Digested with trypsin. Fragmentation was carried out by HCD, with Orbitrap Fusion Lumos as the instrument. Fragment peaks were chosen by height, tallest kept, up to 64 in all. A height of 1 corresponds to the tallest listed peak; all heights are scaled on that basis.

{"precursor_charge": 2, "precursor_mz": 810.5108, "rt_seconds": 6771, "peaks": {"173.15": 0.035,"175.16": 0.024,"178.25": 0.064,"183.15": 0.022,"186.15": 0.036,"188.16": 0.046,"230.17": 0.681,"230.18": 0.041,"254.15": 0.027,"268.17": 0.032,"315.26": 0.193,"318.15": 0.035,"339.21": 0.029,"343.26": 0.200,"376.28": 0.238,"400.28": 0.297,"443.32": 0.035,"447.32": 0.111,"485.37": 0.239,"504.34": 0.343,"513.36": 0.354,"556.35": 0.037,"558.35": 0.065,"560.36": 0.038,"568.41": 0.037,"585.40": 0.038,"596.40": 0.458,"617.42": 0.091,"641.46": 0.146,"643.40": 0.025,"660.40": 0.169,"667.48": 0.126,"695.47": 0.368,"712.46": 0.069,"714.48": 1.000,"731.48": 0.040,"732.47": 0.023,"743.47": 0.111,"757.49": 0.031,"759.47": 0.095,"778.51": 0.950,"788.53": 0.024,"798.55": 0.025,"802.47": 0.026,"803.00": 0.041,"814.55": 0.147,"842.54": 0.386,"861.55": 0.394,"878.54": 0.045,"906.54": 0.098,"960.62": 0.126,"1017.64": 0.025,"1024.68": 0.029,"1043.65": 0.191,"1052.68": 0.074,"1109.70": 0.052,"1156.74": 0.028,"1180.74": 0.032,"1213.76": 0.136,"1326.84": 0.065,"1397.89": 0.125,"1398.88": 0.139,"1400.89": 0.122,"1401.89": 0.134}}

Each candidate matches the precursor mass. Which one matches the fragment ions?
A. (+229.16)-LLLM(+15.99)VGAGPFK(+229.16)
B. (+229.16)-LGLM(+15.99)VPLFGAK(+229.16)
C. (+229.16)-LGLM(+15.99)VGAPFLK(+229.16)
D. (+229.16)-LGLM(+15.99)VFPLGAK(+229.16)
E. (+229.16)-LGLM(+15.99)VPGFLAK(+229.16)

D fits best.

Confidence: 99%
Explained peaks: [(376.28, "y1"), (447.32, "y2"), (504.34, "y3"), (617.42, "y4"), (714.48, "y5"), (861.55, "y6"), (960.62, "y7"), (343.26, "b1"), (400.28, "b2"), (513.36, "b3"), (660.40, "b4"), (759.47, "b5"), (906.54, "b6"), (1043.65, "y8-CH4SO"), (1156.74, "y9-CH4SO"), (1213.76, "y10-CH4SO"), (596.40, "b4-CH4SO"), (695.47, "b5-CH4SO"), (842.54, "b6-CH4SO"), (1052.68, "b8-CH4SO"), (1109.70, "b9-CH4SO"), (1180.74, "b10-CH4SO"), (315.26, "a1"), (485.37, "a3"), (731.48, "a5"), (878.54, "a6"), (778.51, "precursor-CH4SO(2+)"), (268.17, "PLG internal"), (318.15, "GLM(+15.99) internal"), (339.21, "PLGA internal"), (230.17, "whole tag")]